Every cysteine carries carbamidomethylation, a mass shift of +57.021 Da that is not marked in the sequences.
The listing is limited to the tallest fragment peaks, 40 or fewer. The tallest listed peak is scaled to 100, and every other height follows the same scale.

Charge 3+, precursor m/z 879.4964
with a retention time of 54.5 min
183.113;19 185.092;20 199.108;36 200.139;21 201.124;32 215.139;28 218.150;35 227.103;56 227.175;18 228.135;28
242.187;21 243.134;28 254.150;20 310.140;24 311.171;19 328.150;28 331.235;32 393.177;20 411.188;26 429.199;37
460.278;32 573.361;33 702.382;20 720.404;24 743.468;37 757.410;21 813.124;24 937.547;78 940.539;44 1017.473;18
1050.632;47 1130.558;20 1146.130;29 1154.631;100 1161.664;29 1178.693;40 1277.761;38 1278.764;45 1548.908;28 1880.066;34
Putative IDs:
  SLKPETTPSFGTLVQLGHAVIELAK (0.99)
PTMs: none; Precursor error: +3.4 ppm; Protein match: DUF2442 domain-containing protein (VSAL_II0559, B6ERI0); Protein's organism: Aliivibrio salmonicida
Fragment annotation:
183.113 → b2-H2O
185.092 → int. PS
199.108 → int. TP
200.139 → y2-H2O
201.124 → b2
215.139 → int. TL
218.150 → y2
227.103 → int. PE
228.135 → int. VQ
242.187 → int. LK
243.134 → int. IE
310.140 → int. PET-H2O
328.150 → int. PET
331.235 → y3
393.177 → int. SFGT
429.199 → int. PETT
460.278 → y4
573.361 → y5
743.468 → y7
757.410 → b7
937.547 → y9
940.539 → y18²⁺
1050.632 → y10
1154.631 → y22²⁺
1161.664 → y11-NH3
1178.693 → y11
1277.761 → y12
1278.764 → y12 M+1
1548.908 → y15
1880.066 → y18

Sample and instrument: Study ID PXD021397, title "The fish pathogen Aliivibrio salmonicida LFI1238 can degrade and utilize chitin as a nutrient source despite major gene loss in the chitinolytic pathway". Sample source (organism): Aliivibrio salmonicida LFI1238. Recorded for this sample: strain: LFI1238; medium: minimal medium with 1% beta-chitin as sole carbon source; time: mid-exponential phase. Protease used: trypsin. The mass spectrometer used was Q Exactive, with HCD as the fragmentation method.